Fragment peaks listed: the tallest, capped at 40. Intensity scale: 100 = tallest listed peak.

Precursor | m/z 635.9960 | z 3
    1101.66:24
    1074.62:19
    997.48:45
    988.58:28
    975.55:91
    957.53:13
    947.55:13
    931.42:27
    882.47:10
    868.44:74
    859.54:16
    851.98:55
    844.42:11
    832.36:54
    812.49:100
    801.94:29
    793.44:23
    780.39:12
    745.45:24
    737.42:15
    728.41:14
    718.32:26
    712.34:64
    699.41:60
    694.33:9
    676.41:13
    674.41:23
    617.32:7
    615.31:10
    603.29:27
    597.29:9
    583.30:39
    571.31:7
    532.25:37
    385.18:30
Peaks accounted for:
385.18,y_4
532.25,y_5 +F
603.29,y_6 +A
718.32,y_7 +D
832.36,y_8 +N
931.42,y_9 +V
699.41,b_7
812.49,b_8 +L
975.55,b_9 +Y
1074.62,b_10 +V
First choice: KLASLADLYVNDAFGTAH [90%]
Modifications: none | Precursor error: +1.5 ppm | Intensity explained: 44% | Bond coverage: 8 of 17 | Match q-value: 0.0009 | Precursor neutral mass: 1904.966 Da | Cleavage: one end was not made by the enzyme

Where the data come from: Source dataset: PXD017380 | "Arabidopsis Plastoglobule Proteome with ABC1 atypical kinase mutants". The sample is from Arabidopsis thaliana. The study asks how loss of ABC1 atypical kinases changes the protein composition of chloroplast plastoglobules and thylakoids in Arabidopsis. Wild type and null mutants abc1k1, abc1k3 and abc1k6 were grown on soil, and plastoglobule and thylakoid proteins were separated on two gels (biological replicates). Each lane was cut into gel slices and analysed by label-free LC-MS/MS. The sample: strain: Col-0; time: 2.5 weeks growth; medium: soil, 16 hour photoperiod. For digestion, trypsin was used. Acquisition instrument: Q Exactive.